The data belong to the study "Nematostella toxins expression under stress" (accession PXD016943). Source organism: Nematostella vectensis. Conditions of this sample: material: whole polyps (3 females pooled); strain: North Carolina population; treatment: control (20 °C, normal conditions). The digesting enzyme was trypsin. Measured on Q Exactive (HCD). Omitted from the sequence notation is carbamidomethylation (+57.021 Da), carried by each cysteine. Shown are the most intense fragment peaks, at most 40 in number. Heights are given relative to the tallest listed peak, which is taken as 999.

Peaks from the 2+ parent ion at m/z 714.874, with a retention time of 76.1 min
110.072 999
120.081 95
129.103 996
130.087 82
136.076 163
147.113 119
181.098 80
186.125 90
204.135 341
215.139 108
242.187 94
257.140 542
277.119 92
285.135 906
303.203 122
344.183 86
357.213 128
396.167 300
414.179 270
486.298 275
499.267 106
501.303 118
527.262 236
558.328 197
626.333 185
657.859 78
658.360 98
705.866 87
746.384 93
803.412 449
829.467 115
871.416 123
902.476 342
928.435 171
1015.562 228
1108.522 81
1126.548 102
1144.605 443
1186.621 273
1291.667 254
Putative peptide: HFEIVGGMGPTVGK 99%
Modified residues: none; Molecular formula: C64H101N17O18S; Monoisotopic mass: 1427.7231 Da; Matched intensity: 84%; Bonds covered: 11 of 13; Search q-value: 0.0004; Source protein: Alanine--glyoxylate aminotransferase (NEMVEDRAFT_v1g112567, A7SBV0); Position in protein: 344-357; Protein's organism: Nematostella vectensis; Peptide ends: one end was not made by the enzyme
Interpreted peaks: 110.072 = imm(H), 120.081 = imm(F), 129.103 = y1-H2O, 130.087 = y1-NH3, 147.113 = y1, 186.125 = y2-H2O, 204.135 = y2, 257.140 = a2, 277.119 = int FE, 285.135 = b2, 303.203 = y3, 396.167 = b3-H2O, 414.179 = b3, 499.267 = a4, 501.303 = y5, 527.262 = b4, 558.328 = y6, 626.333 = b5, 705.866 = p-H2O++, 746.384 = y8, 803.412 = y9, 871.416 = b8, 902.476 = y10, 928.435 = b9, 1015.562 = y11, 1108.522 = b11-H2O, 1126.548 = b11, 1144.605 = y12, 1291.667 = y13